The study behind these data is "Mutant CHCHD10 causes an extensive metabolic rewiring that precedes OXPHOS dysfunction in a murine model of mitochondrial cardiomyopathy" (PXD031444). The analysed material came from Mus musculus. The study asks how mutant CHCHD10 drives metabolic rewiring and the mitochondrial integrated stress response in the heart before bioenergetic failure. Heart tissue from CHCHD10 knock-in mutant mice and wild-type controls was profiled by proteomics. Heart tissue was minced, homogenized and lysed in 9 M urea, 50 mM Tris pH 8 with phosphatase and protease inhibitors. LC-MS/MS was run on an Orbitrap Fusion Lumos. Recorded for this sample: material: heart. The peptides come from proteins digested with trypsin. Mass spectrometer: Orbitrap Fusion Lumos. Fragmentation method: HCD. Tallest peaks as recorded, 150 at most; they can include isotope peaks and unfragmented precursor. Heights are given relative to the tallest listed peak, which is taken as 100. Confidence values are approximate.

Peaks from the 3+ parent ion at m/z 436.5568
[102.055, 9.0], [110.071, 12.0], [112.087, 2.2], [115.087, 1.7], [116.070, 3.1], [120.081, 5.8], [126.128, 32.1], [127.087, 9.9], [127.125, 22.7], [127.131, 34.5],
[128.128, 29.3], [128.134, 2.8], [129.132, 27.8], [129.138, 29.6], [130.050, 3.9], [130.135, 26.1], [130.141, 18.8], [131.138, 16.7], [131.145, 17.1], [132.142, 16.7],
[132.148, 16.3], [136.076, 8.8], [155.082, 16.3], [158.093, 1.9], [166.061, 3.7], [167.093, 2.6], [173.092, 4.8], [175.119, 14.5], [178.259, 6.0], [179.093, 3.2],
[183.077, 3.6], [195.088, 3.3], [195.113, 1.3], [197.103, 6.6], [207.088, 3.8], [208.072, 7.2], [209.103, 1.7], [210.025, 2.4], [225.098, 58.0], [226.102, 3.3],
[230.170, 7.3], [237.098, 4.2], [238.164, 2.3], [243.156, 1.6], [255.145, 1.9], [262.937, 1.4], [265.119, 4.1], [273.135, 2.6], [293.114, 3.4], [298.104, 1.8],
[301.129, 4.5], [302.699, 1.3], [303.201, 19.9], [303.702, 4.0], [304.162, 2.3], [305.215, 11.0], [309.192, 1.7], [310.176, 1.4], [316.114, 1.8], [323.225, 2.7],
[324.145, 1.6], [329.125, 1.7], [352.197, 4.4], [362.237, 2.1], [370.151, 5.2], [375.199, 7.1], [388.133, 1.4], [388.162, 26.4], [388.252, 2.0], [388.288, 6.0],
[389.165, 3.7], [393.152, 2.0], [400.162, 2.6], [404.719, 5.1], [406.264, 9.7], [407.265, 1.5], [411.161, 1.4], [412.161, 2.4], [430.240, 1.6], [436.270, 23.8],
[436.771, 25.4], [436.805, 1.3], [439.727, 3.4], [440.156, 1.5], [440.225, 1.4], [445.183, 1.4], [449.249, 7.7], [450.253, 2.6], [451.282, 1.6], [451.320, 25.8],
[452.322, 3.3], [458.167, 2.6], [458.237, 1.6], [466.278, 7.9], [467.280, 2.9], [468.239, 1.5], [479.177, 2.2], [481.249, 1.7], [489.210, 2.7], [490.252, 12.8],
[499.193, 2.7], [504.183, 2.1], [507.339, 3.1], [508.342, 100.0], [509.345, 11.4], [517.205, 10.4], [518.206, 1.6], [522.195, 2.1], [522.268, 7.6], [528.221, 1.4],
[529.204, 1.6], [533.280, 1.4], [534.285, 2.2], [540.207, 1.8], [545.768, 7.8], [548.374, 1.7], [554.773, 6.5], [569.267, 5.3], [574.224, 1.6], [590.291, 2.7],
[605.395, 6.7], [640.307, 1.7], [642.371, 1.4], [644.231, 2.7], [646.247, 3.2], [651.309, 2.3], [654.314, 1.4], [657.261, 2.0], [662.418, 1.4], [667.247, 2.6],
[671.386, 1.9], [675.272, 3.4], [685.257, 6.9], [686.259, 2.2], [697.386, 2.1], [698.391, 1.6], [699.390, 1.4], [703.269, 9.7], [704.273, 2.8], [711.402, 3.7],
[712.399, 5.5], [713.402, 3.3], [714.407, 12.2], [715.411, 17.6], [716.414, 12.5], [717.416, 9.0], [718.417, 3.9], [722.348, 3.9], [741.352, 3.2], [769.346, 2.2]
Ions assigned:
451.32	y1 +K(+304.21)
508.34	y2 +G
605.40	y3 +P
303.20	y3^2
662.42	y4 +G
225.10	b2 +SH
388.16	b3 +Y
517.21	b4 +E
646.25	b5 +E
703.27	b6 +G
533.28	y7-18^2
207.09	b2-18
370.15	b3-18
499.19	b4-18
685.26	b6-18
197.10	a2
489.21	a4
675.27	a6
127.09	internal-GP-28
155.08	internal-GP
265.12	internal-YE-28
273.14	internal-HY-28
293.11	internal-YE
298.10	internal-EEG-18
301.13	internal-HY
316.11	internal-EEG
479.18	internal-YEEG
102.06	immonium E
110.07	immonium H
136.08	immonium Y
305.22	cleaved tag
126.13	reporter
127.13	reporter
127.13	reporter
128.13	reporter
128.13	reporter
129.13	reporter
129.14	reporter
130.14	reporter
130.14	reporter
131.14	reporter
131.15	reporter
132.14	reporter
132.15	reporter
226.10	b2 M+1
303.70	y3^2 M+1
389.17	b3 M+1
452.32	y1 M+1
509.35	y2 M+1
518.21	b4 M+1
686.26	b6-18 M+1
704.27	b6 M+1
Putative peptide: SHYEEGPGK(+304.21) [0.99]
Molecular formula: C51[13C]7H87N13[15N]2O19 | Calculated mass: 1306.6478 Da | Precursor mass error: +0.6 ppm | Explained intensity: 64% | Precursor neutral mass: 1306.649 Da